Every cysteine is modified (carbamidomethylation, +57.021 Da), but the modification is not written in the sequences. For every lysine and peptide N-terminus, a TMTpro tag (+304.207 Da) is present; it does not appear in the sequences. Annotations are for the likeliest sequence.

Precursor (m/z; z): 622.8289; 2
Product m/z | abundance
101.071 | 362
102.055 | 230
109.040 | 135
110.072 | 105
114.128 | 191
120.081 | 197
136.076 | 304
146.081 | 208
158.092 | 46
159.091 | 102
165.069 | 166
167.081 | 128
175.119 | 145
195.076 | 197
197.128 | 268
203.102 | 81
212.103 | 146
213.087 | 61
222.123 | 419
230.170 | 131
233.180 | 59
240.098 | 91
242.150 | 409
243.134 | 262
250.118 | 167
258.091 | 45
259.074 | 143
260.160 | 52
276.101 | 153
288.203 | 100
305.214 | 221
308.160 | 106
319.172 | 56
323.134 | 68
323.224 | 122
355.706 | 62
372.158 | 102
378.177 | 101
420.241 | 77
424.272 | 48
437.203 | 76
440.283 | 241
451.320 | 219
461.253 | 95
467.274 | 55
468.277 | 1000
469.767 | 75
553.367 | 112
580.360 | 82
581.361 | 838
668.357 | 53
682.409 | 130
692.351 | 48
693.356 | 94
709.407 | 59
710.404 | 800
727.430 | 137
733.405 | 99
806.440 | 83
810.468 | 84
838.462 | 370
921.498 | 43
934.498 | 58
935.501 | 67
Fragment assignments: 260.160: y2 | 468.277: b1 | 581.361: b2 | 710.404: b3 | 838.462: b4 | 242.150: y2-H2O | 243.134: y2-NH3 | 921.498: b5-CH4SO | 440.283: a1 | 553.367: a2 | 682.409: a3 | 810.468: a4 | 101.071: immonium Q | 102.055: immonium E | 136.076: immonium Y | 305.214: intact tag
Peptide call: YLEQM[Oxidation]QI
Match confidence: high
Molecular formula: C49[13C]7H90N10[15N]2O17S | Calculated mass: 1243.6443 Da | Mass error: -0.9 ppm | Matched intensity: 50% | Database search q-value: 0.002 | Organism: Homo sapiens | Precursor neutral mass: 1243.643 Da

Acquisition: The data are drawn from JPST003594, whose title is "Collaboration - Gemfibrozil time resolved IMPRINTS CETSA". Sampled organism(s): Homo sapiens. Time-resolved IMPRINTS-CETSA (thermal shift proteomics) study of PC3 prostate cancer cells treated with 1 mM gemfibrozil, to find proteins whose thermal stability changes over time after treatment. DMSO control and four treatment times (30 min, 2 h, 6 h, 12 h) in three biological replicates were TMT16-multiplexed per heating temperature and fractionated before LC-MS. Conditions of this sample: strain: PC3; fraction: 5. Digestion protease: trypsin. Acquisition: HCD on Q Exactive.